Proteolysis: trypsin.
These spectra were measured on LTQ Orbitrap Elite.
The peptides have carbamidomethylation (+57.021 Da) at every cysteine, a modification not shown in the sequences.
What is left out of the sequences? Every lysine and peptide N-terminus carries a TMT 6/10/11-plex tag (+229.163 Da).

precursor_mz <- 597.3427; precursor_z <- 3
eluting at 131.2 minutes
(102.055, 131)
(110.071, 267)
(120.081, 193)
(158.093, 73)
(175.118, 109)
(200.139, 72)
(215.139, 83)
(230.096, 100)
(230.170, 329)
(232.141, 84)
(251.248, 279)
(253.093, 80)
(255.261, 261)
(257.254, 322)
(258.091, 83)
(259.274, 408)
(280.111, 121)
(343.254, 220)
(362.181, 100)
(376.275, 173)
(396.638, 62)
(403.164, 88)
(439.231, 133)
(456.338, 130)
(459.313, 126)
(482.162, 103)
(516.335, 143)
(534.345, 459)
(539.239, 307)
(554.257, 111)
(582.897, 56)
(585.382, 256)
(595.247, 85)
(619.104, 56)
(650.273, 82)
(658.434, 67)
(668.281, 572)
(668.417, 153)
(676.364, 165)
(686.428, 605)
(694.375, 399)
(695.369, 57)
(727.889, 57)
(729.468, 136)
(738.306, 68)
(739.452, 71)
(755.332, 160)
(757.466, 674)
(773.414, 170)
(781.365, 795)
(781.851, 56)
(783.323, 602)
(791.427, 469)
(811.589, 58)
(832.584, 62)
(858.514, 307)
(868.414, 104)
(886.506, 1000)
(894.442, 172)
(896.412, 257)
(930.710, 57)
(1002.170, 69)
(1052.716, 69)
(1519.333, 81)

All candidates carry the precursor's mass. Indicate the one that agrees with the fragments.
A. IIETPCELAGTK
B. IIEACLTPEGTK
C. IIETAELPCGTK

Candidate C.

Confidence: 0.99
Fragment assignments: 376.275 y1 +K, 534.345 y3 +GT, 694.375 y4 +C, 791.427 y5 +P, 343.254 b1 +I, 456.338 b2 +I, 585.382 b3 +E, 686.428 b4 +T, 757.466 b5 +A, 886.506 b6 +E, 459.313 y2-H2O, 516.335 y3-H2O, 676.364 y4-H2O, 773.414 y5-H2O, 668.417 b4-H2O, 739.452 b5-H2O, 658.434 a4, 729.468 a5, 858.514 a6, 102.055 imm E, 230.170 tag ion